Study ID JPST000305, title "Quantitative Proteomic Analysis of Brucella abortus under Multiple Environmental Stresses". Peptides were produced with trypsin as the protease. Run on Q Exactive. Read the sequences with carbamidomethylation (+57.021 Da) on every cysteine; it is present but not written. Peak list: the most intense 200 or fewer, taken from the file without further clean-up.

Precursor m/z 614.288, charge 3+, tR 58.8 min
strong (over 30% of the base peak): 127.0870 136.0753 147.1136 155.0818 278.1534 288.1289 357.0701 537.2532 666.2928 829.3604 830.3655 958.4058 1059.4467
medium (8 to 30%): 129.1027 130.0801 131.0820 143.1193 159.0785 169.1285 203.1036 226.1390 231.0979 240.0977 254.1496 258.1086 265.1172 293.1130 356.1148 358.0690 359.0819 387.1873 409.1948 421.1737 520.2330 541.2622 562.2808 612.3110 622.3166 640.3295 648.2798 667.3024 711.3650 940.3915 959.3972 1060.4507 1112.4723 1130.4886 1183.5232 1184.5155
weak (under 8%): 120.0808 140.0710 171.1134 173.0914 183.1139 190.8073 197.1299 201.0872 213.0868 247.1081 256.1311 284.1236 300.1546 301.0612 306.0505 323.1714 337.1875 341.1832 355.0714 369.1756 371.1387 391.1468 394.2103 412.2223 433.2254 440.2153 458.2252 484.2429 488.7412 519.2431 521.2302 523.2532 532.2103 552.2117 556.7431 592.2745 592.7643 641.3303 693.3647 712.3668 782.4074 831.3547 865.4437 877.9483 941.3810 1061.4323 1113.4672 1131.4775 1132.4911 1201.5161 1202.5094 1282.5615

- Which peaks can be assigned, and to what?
  - 829.3604: y6
- 155.0818: b2
- 136.0753: Y immonium
- 127.0870: a2
- 666.2928: y5
- 958.4058: y7
- 537.2532: y4
- 830.3655: y6 isotope
- 278.1534: y2
- 147.1136: y1
- 1059.4467: y8
- 640.3295: b7
- 409.1948: y3
- 159.0785: internal SA
- 1183.5232: y10-H2O
- 1112.4723: y9-H2O
- 421.1737: internal YEQ
- 711.3650: b8
- 541.2622: b6
- 520.2330: y4-NH3
- 387.1873: internal VSAE
- 231.0979: internal TE
- 254.1496: b3
- 940.3915: y7-H2O
- 203.1036: internal TE-CO
- 293.1130: internal EY
- 1130.4886: y9
- 1060.4507: y8 isotope
- 131.0820: internal SA-CO
- 129.1027: y1-H2O
- 258.1086: internal EQ
- 667.3024: y5 isotope
- 265.1172: internal EY-CO
- 622.3166: b7-H2O
- 648.2798: y5-H2O
- 240.0977: internal EQ-H2O
- 143.1193: internal VA-CO
- 519.2431: y4-H2O
- 1113.4672: y9-H2O isotope
- 300.1546: internal AEV
- 782.4074: b9
- 323.1714: b4-H2O
- 171.1134: internal VA
- 341.1832: b4
- 523.2532: b6-H2O
- 412.2223: b5
- 641.3303: b7 isotope
- 1201.5161: y10
- 552.2117: internal YEQM
- 1202.5094: y10 isotope
- 712.3668: b8 isotope
- 693.3647: b8-H2O
- 865.4437: b10-H2O
- 394.2103: b5-H2O
- 173.0914: internal AT
- 201.0872: internal AE
- 484.2429: internal PVSAE
- 941.3810: y7-NH3
- 556.7431: y9-H2O^2+
- 391.1468: internal QMM
- 197.1299: internal PV
- 213.0868: internal TE-H2O

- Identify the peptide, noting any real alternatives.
  GPVSAEVAATEYEQMMK
Assignment confidence: 0.99

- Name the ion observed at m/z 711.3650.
  At m/z 711.3650 the ion is b8, which denotes the first 8 residues (GPVSAEVA), charge 1+.

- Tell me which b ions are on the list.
  b2, b3, b4, b5, b6, b7, b8 and b9.

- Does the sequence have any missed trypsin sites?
  The peptide contains none.

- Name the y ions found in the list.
  y1, y2, y3, y4, y5, y6, y7, y8, y9 and y10.